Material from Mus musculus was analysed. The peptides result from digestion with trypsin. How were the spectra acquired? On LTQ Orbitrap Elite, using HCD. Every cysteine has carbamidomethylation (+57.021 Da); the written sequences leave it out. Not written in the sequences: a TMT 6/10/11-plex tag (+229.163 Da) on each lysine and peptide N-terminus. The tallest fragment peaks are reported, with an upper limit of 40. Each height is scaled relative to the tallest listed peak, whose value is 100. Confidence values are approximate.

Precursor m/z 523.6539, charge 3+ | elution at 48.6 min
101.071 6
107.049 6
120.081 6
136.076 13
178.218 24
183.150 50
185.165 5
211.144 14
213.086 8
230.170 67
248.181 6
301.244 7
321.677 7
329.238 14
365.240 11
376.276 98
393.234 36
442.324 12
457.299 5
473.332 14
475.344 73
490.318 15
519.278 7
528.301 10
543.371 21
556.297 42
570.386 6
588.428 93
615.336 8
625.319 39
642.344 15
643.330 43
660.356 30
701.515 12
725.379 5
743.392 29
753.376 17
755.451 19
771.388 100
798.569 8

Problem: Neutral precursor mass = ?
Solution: 1567.940 Da, the result of (m/z minus 1.00728) times 3.

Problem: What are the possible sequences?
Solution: YYSQPILVK (0.99)

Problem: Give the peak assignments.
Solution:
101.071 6 imm Q
107.049 6 n/a
120.081 6 n/a
136.076 13 imm Y
178.218 24 n/a
183.150 50 internal PI-CO
185.165 5 n/a
211.144 14 internal PI
213.086 8 n/a
230.170 67 intact tag
248.181 6 n/a
301.244 7 n/a
321.677 7 n/a
329.238 14 n/a
365.240 11 a1
376.276 98 y1
393.234 36 b1
442.324 12 n/a
457.299 5 n/a
473.332 14 n/a
475.344 73 y2
490.318 15 n/a
519.278 7 n/a
528.301 10 a2
543.371 21 n/a
556.297 42 b2
570.386 6 n/a
588.428 93 y3
615.336 8 a3
625.319 39 b3-H2O
642.344 15 n/a
643.330 43 b3
660.356 30 n/a
701.515 12 y4
725.379 5 n/a
743.392 29 a4
753.376 17 b4-H2O
755.451 19 n/a
771.388 100 b4
798.569 8 y5

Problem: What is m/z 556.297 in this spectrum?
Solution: Peak m/z 556.297 -> b2: the first 2 residues (YY), charge 1+.

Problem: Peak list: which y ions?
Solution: y1, y2, y3, y4 and y5.

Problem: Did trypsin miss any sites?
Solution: No site was missed.

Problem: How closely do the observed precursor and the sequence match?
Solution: Calculated m/z: 523.6533; error: +1.2 ppm.